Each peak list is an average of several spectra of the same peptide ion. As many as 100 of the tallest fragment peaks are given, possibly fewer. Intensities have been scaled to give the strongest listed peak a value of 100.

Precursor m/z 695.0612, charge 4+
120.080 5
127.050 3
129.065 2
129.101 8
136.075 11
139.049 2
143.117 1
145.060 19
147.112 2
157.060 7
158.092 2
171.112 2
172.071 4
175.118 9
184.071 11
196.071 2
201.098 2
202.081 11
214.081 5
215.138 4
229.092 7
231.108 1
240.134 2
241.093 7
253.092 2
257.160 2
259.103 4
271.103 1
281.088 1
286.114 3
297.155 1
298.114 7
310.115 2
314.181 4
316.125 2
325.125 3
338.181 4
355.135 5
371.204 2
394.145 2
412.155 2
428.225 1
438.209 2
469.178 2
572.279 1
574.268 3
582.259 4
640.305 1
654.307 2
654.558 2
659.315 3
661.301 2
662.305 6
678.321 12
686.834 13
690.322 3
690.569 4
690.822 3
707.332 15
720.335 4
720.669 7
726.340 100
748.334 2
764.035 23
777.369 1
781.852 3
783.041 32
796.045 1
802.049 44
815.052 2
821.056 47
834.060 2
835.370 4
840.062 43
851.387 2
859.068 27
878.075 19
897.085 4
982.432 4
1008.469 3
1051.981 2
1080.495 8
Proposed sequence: SGGGGGGGGGGGGGGGGRRRDSYYDRGYDR
Match confidence: probable
Alternatives: none close
Modified residues: none; Intensity explained: 38%; Bonds covered: 7 of 29; Protein: Transformer-2 protein homolog alpha (TRA2A, Q13595); Organism: Homo sapiens; Stretches of unproven order: S1-G2, G12-D29
Identified fragments: 127.050: b2-H2O, 136.075: immonium Y, 145.060: b2, 158.092: y1-NH3, 172.071: internal GGG, 175.118: y1, 184.071: b3-H2O, 202.081: b3, 229.092: internal GGGG, 231.108: a4, 241.093: b4-H2O, 259.103: b4, 298.114: b5-H2O, 316.125: b5, 355.135: b6-H2O, 412.155: b7-H2O, 469.178: b8-H2O, 690.569: prec-H2O++++, 690.822: prec-H2O++++ iso1, 707.332: y19+++, 726.340: y20+++, 1051.981: y19-NH3++, 1080.495: y20-NH3++

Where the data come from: Organism of origin: Homo sapiens. The fragments were produced by HCD.